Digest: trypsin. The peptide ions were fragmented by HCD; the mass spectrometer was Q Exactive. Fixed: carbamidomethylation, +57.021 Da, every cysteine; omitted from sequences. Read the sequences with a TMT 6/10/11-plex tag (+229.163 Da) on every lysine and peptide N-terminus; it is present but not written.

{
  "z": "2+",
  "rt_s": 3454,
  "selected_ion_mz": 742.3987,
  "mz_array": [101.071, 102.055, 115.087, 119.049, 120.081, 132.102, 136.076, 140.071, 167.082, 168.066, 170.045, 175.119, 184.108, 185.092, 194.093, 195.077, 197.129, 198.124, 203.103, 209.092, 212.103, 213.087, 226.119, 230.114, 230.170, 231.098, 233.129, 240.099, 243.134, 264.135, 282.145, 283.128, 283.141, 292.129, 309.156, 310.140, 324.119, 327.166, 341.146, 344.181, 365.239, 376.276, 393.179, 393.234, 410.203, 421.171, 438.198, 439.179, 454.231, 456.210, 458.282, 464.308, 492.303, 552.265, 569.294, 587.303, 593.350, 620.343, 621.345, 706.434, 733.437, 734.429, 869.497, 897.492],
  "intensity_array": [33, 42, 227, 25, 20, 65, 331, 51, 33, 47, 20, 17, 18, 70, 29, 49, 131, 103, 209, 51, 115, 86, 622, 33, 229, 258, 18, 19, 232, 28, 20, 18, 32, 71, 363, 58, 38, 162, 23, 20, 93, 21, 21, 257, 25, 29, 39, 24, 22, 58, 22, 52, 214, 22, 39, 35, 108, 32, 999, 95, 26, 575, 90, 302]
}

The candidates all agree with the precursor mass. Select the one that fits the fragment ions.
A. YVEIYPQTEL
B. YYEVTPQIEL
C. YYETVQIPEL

Final answer: A, YVEIYPQTEL. Ion types: b and y; matched: 7 for A, 2 for B and 2 for C.

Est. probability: 0.98
Interpreted peaks:
  101.071 immonium Q
  102.055 immonium E
  132.102 y1+
  136.076 immonium Y
  198.124 PQ-CO internal
  203.103 TE-CO internal
  212.103 QT-H2O internal
  213.087 TE-H2O internal
  226.119 PQ internal
  230.114 QT internal
  230.170 tag ion
  231.098 TE internal
  243.134 y2-H2O+
  309.156 PQT-H2O internal
  327.166 PQT internal
  344.181 y3-H2O+
  365.239 a1+
  393.234 b1+
  456.210 PQTE internal
  464.308 a2+
  492.303 b2+
  569.294 y5-H2O+
  587.303 y5+
  593.350 a3+
  621.345 b3+
  706.434 a4+
  734.429 b4+
  869.497 a5+
  897.492 b5+